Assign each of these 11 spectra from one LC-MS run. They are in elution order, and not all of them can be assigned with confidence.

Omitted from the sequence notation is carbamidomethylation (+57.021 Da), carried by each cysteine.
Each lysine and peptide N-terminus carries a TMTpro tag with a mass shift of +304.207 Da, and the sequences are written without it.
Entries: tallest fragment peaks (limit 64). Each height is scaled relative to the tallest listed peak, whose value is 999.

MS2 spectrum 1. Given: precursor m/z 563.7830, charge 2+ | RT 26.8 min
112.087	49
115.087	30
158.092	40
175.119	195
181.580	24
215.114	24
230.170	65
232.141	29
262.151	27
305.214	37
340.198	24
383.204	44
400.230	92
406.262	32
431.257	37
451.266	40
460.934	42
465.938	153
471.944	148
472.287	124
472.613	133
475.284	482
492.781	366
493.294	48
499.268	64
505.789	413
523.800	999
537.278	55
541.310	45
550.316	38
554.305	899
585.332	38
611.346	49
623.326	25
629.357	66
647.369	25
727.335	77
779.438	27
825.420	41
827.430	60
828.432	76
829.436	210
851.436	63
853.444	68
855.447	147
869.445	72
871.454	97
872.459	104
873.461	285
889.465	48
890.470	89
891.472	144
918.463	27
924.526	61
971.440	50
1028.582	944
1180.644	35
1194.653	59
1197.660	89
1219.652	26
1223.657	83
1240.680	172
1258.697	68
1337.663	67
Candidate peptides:
* TS[+79.9663]PGPAGR, 99%
Formula: C38[13C]7H77N12[15N]2O17P
Protein: Nucleolar complex protein 2 homolog (Noc2l, Q9WV70)
Residues the ladder does not order: P3-G4, P5-A6
Annotation:
112.087 → immonium R-17
158.092 → y1-17
175.119 → y1
215.114 → y2-17
232.141 → y2
305.214 → whole tag
383.204 → y4-17
400.230 → y4
406.262 → b1
475.284 → b2-98
537.278 → y6-17
554.305 → y6
623.326 → y7-98
629.357 → b4-98
727.335 → b4

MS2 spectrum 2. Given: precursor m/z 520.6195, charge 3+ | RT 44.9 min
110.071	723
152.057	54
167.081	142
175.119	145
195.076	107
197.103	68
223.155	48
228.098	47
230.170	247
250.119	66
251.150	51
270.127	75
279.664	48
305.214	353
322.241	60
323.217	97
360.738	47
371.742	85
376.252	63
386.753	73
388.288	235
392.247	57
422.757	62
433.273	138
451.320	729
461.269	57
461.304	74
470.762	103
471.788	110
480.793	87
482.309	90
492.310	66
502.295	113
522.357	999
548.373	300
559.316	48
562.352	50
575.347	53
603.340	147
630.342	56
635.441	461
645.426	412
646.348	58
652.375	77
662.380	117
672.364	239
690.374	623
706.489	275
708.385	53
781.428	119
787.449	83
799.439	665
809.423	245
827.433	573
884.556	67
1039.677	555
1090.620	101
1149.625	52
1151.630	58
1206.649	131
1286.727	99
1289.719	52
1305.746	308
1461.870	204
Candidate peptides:
* QS[+79.9663]TSHLAK, 75%
* QST[+79.9663]SHLAK, 15%
* QSTS[+79.9663]HLAK, 5%
The site of the modification is ambiguous.
Protein: Sorting nexin-11 (Snx11, Q91WL6)
Annotation, taking the likeliest candidate:
110.071 → immonium H
223.155 → HL-28 internal
251.150 → HL internal
305.214 → whole tag
386.753 → y4^2
433.273 → b1
451.320 → y1
470.762 → b6-98^2
471.788 → y6-18^2
480.793 → y6^2
502.295 → b2-98
522.357 → y2
603.340 → b3-98
635.441 → y3
690.374 → b4-98
827.433 → b5-98

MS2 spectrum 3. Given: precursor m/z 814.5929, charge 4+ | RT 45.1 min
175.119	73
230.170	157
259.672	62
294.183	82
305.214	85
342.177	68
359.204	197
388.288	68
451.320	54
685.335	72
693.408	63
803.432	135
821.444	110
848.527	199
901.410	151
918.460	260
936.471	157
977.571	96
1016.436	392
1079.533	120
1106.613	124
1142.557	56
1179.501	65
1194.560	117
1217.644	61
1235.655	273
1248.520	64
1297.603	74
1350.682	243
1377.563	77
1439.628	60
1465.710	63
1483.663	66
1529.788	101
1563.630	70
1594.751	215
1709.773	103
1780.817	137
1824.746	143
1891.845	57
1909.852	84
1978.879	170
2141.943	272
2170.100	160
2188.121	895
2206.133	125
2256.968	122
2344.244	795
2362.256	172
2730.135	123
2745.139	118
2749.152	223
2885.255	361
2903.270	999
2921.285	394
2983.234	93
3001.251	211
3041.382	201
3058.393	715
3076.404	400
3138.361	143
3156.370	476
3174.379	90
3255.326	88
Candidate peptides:
* GRS[+79.9663]TDDYS[+79.9663]EADEDDEEEGKPSR, 98%
Formula: C113[13C]14H199N31[15N]4O60P2
Protein: Remodeling and spacing factor 1 (Rsf1, E9PWW9)
Residues the ladder does not order: G1-R2, T4-D5, G18-K19, P20-S21
Annotation:
175.119 → y1
259.672 → b2^2
294.183 → b3-98^2
305.214 → whole tag
342.177 → y3-17
359.204 → y3
685.335 → b3
803.432 → b5-98
848.527 → y5
901.410 → b5
918.460 → b6-98
977.571 → y6
1016.436 → b6
1106.613 → y7
1179.501 → b7
1217.644 → y8-18
1235.655 → y8
1248.520 → b8-98
1350.682 → y9
1377.563 → b9-98
1465.710 → y10
1563.630 → b11-98
1594.751 → y11
1709.773 → y12
1780.817 → y13
1891.845 → y14-18
1909.852 → y14
1978.879 → y15-98
2141.943 → y16-98
2256.968 → y17-98

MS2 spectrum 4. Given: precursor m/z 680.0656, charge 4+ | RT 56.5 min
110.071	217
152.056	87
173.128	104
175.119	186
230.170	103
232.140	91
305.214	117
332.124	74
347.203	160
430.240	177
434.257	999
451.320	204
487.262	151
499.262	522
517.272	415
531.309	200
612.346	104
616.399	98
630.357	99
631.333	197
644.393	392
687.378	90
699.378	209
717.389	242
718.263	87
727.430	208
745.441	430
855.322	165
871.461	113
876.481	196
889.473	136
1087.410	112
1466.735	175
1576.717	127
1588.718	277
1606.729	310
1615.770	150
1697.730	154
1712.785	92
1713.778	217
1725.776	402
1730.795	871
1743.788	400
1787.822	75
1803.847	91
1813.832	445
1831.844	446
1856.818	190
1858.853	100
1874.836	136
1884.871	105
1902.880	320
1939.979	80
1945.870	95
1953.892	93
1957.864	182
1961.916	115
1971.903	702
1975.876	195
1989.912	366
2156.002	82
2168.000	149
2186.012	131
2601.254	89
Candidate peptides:
* EPLTMHSDREDDTASIST[+79.9663]ATR, 90%
* EPLTMHSDREDDTASIS[+79.9663]TATR, 5%
The site of the modification is ambiguous.
Formula: C101[13C]7H179N30[15N]2O45PS
Protein: Kin of IRRE-like protein 1 (Kirrel1, Q80W68)
Residues the ladder does not order: H6-D11, I16-T18, A19-T20
Annotation, taking the likeliest candidate:
110.071 → immonium H
175.119 → y1
305.214 → whole tag
347.203 → y3
430.240 → y4-98
434.257 → b1
517.272 → y5-98
531.309 → b2
616.399 → a3
630.357 → y6-98
644.393 → b3
717.389 → y7-98
727.430 → b4-18
745.441 → b4
876.481 → b5
889.473 → y9-98
1606.729 → y15-98
1615.770 → b11
1712.785 → b12-18
1713.778 → b12-17
1730.795 → b12
1743.788 → y16-98
1803.847 → a13
1813.832 → b13-18
1831.844 → b13
1874.836 → y17-98
1884.871 → b14-18
1902.880 → b14
1961.916 → a15
1971.903 → b15-18
1975.876 → y18-98
1989.912 → b15
2186.012 → y20-98

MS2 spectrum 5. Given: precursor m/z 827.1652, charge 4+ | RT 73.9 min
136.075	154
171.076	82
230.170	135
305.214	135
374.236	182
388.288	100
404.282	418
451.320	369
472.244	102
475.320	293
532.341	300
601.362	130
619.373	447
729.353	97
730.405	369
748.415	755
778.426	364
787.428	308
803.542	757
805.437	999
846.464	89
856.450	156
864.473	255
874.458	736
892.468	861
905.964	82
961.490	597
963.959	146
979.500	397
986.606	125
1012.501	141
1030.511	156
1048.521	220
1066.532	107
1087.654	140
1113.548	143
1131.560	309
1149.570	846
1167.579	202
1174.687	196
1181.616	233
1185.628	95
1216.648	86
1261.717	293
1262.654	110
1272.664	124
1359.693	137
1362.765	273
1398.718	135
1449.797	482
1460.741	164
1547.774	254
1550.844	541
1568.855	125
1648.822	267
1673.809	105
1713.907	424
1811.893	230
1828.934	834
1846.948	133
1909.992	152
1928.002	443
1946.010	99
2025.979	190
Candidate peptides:
* VAGSEGSSSTLVDYTSTSSTGGS[+79.9663]PVRK, 98%
Formula: C123[13C]14H228N33[15N]4O54P
Protein: E3 ubiquitin-protein ligase RBBP6 (Rbbp6, P97868)
Residues the ladder does not order: T20-S23, P24-R26
Annotation:
136.075 → immonium Y
305.214 → whole tag
404.282 → b1
451.320 → y1
475.320 → b2
532.341 → b3
601.362 → b4-18
619.373 → b4
730.405 → b5-18
748.415 → b5
787.428 → b6-18
803.542 → y4
805.437 → b6
864.473 → a7
874.458 → b7-18
892.468 → b7
961.490 → b8-18
963.959 → y15^2
979.500 → b8
986.606 → y7-98
1048.521 → b9-18
1066.532 → b9
1087.654 → y8-98
1149.570 → b10-18
1167.579 → b10
1174.687 → y9-98
1185.628 → y8
1261.717 → y10-98
1262.654 → b11-18
1272.664 → y9
1359.693 → y10
1362.765 → y11-98
1449.797 → y12-98
1460.741 → y11
1547.774 → y12
1550.844 → y13-98
1648.822 → y13
1713.907 → y14-98
1811.893 → y14
1828.934 → y15-98
1928.002 → y16-98
2025.979 → y16

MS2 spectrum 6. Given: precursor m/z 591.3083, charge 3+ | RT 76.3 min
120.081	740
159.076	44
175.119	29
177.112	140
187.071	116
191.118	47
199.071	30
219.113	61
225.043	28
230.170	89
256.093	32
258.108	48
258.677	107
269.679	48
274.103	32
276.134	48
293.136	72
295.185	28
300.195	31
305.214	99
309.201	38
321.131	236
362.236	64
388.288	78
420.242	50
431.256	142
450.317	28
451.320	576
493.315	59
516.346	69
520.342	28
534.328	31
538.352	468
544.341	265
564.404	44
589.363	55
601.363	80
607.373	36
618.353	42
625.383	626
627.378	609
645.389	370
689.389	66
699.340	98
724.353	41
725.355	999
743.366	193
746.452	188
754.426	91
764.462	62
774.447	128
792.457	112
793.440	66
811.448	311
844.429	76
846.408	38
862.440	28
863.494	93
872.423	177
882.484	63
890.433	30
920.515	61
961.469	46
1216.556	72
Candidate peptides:
* GS[+79.9663]LTFAGESSK, 99%
Formula: C62[13C]14H125N14[15N]4O27P
Protein: Protein FAM83H (Fam83h, Q148V8)
Residues the ladder does not order: S2-T4
Annotation:
120.081 → immonium F
159.076 → GE-28 internal
187.071 → GE internal
191.118 → FA-28 internal
219.113 → FA internal
256.093 → GES-18 internal
258.108 → AGE internal
269.679 → y2^2
274.103 → GES internal
276.134 → FAG internal
305.214 → whole tag
362.236 → b1
431.256 → b2-98
451.320 → y1
520.342 → y2-18
538.352 → y2
544.341 → b3-98
607.373 → y3-18
625.383 → y3
645.389 → b4-98
725.355 → b4-18
743.366 → b4
754.426 → y4
792.457 → b5-98
793.440 → y5-18
811.448 → y5
862.440 → a5
863.494 → b6-98
872.423 → b5-18
882.484 → y6
890.433 → b5
920.515 → b7-98
961.469 → b6
1216.556 → b9-18

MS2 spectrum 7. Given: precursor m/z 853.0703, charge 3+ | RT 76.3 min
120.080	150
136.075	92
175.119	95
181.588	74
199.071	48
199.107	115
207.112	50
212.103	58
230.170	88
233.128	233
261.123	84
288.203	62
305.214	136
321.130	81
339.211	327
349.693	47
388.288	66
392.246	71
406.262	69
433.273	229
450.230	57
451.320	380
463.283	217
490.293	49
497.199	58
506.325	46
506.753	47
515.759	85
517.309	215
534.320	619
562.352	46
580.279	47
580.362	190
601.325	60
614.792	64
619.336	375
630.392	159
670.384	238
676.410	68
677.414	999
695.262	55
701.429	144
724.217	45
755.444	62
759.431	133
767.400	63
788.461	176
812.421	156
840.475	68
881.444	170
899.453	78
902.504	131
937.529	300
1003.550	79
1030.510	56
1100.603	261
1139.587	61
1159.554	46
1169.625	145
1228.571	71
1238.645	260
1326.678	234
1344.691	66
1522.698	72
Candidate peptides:
* QTPQS[+79.9663]SDESFEPYPEK, 55%
* QTPQSS[+79.9663]DESFEPYPEK, 40%
The site of the modification is ambiguous.
Annotation, taking the likeliest candidate:
120.080 → immonium F
136.075 → immonium Y
199.107 → TP internal
233.128 → PY-28 internal
261.123 → PY internal
305.214 → whole tag
339.211 → y3^2
433.273 → b1
451.320 → y1
506.325 → a2
534.320 → b2
562.352 → y2-18
580.362 → y2
677.414 → y3
724.217 → PQS[+79.9663]SDE internal
759.431 → b4
840.475 → y4
937.529 → y5
1030.510 → b7-98
1159.554 → b8-98
1522.698 → b11-98

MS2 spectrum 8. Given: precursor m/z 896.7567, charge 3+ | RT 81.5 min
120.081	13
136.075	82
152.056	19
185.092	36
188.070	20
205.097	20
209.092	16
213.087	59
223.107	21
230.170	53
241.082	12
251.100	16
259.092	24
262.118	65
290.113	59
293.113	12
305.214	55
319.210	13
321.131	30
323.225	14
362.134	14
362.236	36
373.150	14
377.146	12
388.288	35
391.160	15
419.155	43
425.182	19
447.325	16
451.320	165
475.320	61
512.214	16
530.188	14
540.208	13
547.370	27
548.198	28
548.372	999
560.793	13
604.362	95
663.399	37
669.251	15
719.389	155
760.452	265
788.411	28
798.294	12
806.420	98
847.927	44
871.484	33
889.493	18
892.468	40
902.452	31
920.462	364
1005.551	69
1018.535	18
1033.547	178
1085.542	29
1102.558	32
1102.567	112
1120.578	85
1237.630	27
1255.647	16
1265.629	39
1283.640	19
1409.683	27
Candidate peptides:
* GLEDSNISYGS[+79.9663]YEEPDPK, 75%
* GLEDSNISYGSY[+79.9663]EEPDPK, 20%
The site of the modification is ambiguous.
Protein: Transcription initiation factor TFIID subunit 1 (Taf1, Q80UV9)
Annotation, taking the likeliest candidate:
136.075 → immonium Y
185.092 → PD-28 internal
213.087 → PD internal
223.107 → SY-28 internal
241.082 → EE-18 internal
251.100 → SY internal
259.092 → EE internal
293.113 → YE internal
305.214 → whole tag
362.236 → b1
447.325 → a2
451.320 → y1
475.320 → b2
548.372 → y2
604.362 → b3
663.399 → y3
719.389 → b4
760.452 → y4
788.411 → b5-18
806.420 → b5
871.484 → y5-18
889.493 → y5
892.468 → a6
902.452 → b6-18
920.462 → b6
1005.551 → a7
1018.535 → y6
1033.547 → b7
1102.567 → b8-18
1120.578 → b8
1255.647 → a9
1265.629 → b9-18
1283.640 → b9
1409.683 → b11-98

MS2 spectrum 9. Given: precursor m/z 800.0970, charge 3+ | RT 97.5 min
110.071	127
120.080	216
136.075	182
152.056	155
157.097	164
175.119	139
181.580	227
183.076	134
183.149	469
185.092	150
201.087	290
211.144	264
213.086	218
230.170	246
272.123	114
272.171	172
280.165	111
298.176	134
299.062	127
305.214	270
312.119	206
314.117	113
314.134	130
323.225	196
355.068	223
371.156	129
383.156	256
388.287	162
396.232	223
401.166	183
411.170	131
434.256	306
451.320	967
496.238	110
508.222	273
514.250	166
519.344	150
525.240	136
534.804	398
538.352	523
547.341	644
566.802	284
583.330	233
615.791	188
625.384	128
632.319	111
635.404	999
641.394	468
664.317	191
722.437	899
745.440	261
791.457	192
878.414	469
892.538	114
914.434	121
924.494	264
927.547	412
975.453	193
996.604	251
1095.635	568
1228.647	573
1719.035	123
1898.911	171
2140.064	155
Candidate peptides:
* ELPTLS[+79.9663]PAPDTGLSPSK, 95%
Formula: C91[13C]14H175N20[15N]4O36P
Protein: Phosphatidylinositol 4-kinase beta (Pi4kb, Q8BKC8)
Residues the ladder does not order: P3-T4, L5-T11, G12-L13
Annotation:
272.123 → SPS internal
280.165 → LSP-18 internal
298.176 → LSP internal
305.214 → whole tag
314.134 → PDT internal
371.156 → PDTG internal
434.256 → b1
451.320 → y1
519.344 → a2
538.352 → y2
547.341 → b2
635.404 → y3
722.437 → y4
745.440 → b4
892.538 → y6
927.547 → b6-98
1095.635 → b8-98

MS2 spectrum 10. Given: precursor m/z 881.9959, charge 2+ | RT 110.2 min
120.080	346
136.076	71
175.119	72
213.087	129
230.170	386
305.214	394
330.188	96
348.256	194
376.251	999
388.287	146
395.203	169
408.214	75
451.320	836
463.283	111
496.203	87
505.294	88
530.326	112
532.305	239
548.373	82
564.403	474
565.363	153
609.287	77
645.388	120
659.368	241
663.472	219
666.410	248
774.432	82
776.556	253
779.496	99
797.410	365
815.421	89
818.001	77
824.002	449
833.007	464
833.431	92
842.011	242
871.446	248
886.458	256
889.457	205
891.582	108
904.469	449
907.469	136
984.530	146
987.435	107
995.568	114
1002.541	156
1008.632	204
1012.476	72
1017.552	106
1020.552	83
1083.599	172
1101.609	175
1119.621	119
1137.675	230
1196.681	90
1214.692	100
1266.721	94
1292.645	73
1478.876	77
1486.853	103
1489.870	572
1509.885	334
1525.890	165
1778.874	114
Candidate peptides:
* ASS[+79.9663]LEDLVLK, 99%
Formula: C63[13C]14H134N13[15N]4O26P
Residues the ladder does not order: S3-E5
Annotation:
305.214 → whole tag
348.256 → a1
376.251 → b1
451.320 → y1
463.283 → b2
532.305 → b3-98
564.403 → y2
645.388 → b4-98
663.472 → y3
774.432 → b5-98
776.556 → y4
833.007 → parent-98^2
889.457 → b6-98
891.582 → y5
987.435 → b6
1002.541 → b7-98
1101.609 → b8-98
1214.692 → b9-98

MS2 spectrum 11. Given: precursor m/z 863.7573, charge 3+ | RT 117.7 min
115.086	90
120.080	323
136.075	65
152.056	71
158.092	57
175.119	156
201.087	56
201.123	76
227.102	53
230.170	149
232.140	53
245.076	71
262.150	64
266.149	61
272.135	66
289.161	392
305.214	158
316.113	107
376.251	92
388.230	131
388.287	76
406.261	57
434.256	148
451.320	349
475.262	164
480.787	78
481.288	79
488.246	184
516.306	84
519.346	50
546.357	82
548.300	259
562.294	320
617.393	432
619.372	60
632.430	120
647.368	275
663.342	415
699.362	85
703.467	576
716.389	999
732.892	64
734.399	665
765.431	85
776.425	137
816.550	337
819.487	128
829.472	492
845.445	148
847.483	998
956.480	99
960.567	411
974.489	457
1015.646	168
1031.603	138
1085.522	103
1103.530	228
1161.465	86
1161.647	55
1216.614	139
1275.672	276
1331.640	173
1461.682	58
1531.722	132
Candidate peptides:
* ENVSLLAEDLEES[+79.9663]LTSSVGGR, 99%
Formula: C99[13C]7H179N26[15N]2O44P
Protein: Nuclear pore complex protein Nup133 (Nup133, Q8R0G9)
Residues the ladder does not order: E8-D9, L10-S13
Annotation:
158.092 → y1-17
175.119 → y1
201.087 → AE internal
201.123 → SL internal
232.140 → y2
245.076 → ED internal
272.135 → y3-17
289.161 → y3
305.214 → whole tag
316.113 → AED internal
388.230 → y4
406.261 → a1
434.256 → b1
475.262 → y5
548.300 → b2
562.294 → y6
619.372 → a3
647.368 → b3
663.342 → y7
716.389 → b4-18
734.399 → b4
776.425 → y8
819.487 → a5
829.472 → b5-18
845.445 → y9-98
847.483 → b5
960.567 → b6
974.489 → y10-98
1031.603 → b7
1103.530 → y11-98
1216.614 → y12-98
1275.672 → b9
1331.640 → y13-98
1531.722 → y15-98

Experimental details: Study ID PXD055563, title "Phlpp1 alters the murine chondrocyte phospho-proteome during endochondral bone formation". The analysed material came from Mus musculus. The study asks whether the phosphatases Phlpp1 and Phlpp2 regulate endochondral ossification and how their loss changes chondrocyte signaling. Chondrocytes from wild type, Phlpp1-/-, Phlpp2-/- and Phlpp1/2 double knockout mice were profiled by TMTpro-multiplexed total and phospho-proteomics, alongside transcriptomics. Experimental condition: material: chondrocytes; extract: phosphopeptide enriched (Fe-NTA); fraction: 10. Peptides were produced with trypsin as the protease. Instrument: Orbitrap Fusion Lumos.